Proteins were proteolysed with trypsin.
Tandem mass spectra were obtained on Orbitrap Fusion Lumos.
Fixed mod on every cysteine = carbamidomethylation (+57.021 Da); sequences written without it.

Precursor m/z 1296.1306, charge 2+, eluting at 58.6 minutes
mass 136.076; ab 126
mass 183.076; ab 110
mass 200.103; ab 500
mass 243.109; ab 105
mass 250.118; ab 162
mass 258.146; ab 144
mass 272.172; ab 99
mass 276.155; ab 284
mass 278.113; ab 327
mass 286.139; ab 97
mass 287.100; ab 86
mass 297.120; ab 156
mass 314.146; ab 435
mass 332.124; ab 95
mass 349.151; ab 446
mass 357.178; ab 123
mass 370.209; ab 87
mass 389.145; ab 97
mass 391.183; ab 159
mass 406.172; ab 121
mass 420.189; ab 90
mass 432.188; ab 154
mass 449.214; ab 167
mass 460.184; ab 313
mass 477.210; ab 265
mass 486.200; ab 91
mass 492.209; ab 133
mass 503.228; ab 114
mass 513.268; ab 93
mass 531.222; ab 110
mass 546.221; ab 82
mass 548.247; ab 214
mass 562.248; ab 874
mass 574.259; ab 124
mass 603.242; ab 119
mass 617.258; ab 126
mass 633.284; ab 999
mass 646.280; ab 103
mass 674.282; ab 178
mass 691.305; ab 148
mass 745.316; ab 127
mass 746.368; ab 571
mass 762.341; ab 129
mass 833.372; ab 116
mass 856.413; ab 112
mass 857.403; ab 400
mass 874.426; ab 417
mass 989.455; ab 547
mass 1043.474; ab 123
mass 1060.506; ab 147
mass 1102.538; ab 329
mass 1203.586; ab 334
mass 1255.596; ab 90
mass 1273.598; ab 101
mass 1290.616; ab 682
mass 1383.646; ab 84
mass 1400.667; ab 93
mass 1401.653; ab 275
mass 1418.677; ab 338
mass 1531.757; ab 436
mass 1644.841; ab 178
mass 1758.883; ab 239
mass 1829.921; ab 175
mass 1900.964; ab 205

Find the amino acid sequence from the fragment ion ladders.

The precursor, m/z 1296.1306 with charge state 2+, has neutral mass 2590.247 Da.

y ladder from the C-terminus, baseline water + proton = 19.018:
y2 276.155: +257.137 = possibly E + K, or R + T (order not shown)
y3 391.183: +115.028 = D
y5 562.248: +171.065 = possibly G + N (order not shown)
y6 633.284: +71.036 = A
y7 746.368: +113.084 = L/I
y8 874.426: +128.058 = Q
y9 989.455: +115.029 = D
y10 1102.538: +113.083 = L/I
y11 1203.586: +101.048 = T
y12 1290.616: +87.030 = S
y13 1418.677: +128.061 = Q
y14 1531.757: +113.080 = L/I
y15 1644.841: +113.084 = L/I
y16 1758.883: +114.042 = N
y17 1829.921: +71.038 = A
y18 1900.964: +71.043 = A
Spacing between the final y ion and MH+: 690.29 = an unassigned stretch

Series: b; read from: N-terminus; start: a proton (1.007):
b2 200.103: +199.096 = possibly A + Q (order not shown)
b3 314.146: +114.043 = N
b4 477.210: +163.064 = Y
b5 548.247: +71.037 = A
b6 691.305: +143.058 = E(+14.02)
b7 762.341: +71.036 = A
b8 833.372: +71.031 = A
b10 1060.506: +227.134 = possibly A + R, or L/I + N, or Q + V (order not shown)

Partial sequence: <199.096>NYAE(+14.02)AANLLQSTLDQLA<171.065>D<257.137>. Mass does not tell L from I, so L stands for either.

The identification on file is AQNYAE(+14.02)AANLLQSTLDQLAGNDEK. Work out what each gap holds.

- AQ: calculated 199.096, observed 199.096
- GN: calculated 171.064, observed 171.065
- EK: calculated 257.138, observed 257.137
Total: 2590.251 Da calculated, 2590.247 Da from the precursor.

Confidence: probable, 90%
Fragment matches:
136.076: imm(Y)
183.076: b2-NH3
200.103: b2
243.109: int(QN)
250.118: int(NY-CO)
258.146: y2-H2O
276.155: y2
278.113: int(NY)
286.139: int(AE(+14.02)A)
287.100: int(GND)
297.120: b3-NH3
314.146: b3
349.151: int(NYA)
357.178: int(LDQ)
370.209: int(AANL)
391.183: y3
406.172: int(QNY)
449.214: a4
460.184: b4-NH3
477.210: b4
492.209: int(NYAE(+14.02))
531.222: b5-NH3
548.247: b5
562.248: y5
633.284: y6
674.282: b6-NH3
691.305: b6
745.316: b7-NH3
746.368: y7
762.341: b7
833.372: b8
856.413: y8-H2O
857.403: y8-NH3
874.426: y8
989.455: y9
1043.474: b10-NH3
1060.506: b10
1102.538: y10
1203.586: y11
1273.598: y12-NH3
1290.616: y12
1400.667: y13-H2O
1401.653: y13-NH3
1418.677: y13
1531.757: y14
1644.841: y15
1758.883: y16
1829.921: y17
1900.964: y18